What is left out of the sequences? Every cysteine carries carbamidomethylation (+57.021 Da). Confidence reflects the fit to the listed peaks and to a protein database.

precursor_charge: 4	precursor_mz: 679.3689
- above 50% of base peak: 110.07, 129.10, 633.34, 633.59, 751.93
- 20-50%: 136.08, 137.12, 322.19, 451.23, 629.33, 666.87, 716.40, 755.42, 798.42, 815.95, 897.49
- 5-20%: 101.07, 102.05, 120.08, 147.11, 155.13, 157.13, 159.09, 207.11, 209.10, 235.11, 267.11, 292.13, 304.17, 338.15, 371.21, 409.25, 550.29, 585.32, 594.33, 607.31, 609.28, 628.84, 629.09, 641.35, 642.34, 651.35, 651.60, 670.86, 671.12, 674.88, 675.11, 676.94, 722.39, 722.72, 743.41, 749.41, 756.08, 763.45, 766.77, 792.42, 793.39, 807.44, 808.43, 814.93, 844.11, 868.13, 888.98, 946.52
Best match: LAHEVGWKYQAVTATLEEKRKEK
Probability correct: 99%
Modified residues: none
Elemental formula: C122H196N34O36
Monoisotopic mass: 2713.4551 Da
Precursor error: -3.2 ppm
Matched intensity: 74%
Bond coverage: 14 of 22
Observed mass: 2713.446 Da
Residues whose order the peaks leave open: L1-A2, T13-L16, E18-E22
Peak annotations: 101.07 is imm Q, 102.05 is imm E, 110.07 is imm H, 129.10 is y(1)-18, 136.08 is imm Y, 147.11 is y(1), 157.13 is a(2), 159.09 is imm W, 209.10 is int(AH), 267.11 is int(HE), 292.13 is int(YQ), 304.17 is b(3)-18, 322.19 is b(3), 338.15 is int(AHE), 409.25 is y(6)^2, 451.23 is b(4), 550.29 is b(5), 607.31 is b(6), 633.34 is y(21)^4, 633.59 is y(21)^4 M+1, 641.35 is y(16)^3, 666.87 is y(11)^2, 675.11 is parent-17^4, 716.40 is y(12)^2, 722.39 is y(18)^3, 722.72 is y(18)^3 M+1, 743.41 is y(13)-17^2, 751.93 is y(13)^2, 755.42 is y(19)^3, 793.39 is b(7), 798.42 is y(20)^3, 807.44 is y(14)-17^2, 815.95 is y(14)^2, 844.11 is y(21)^3, 888.98 is y(15)-17^2, 897.49 is y(15)^2, 946.52 is y(7)

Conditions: This sample is of Homo sapiens origin. Cleavage enzyme: trypsin. Precursors were fragmented using HCD.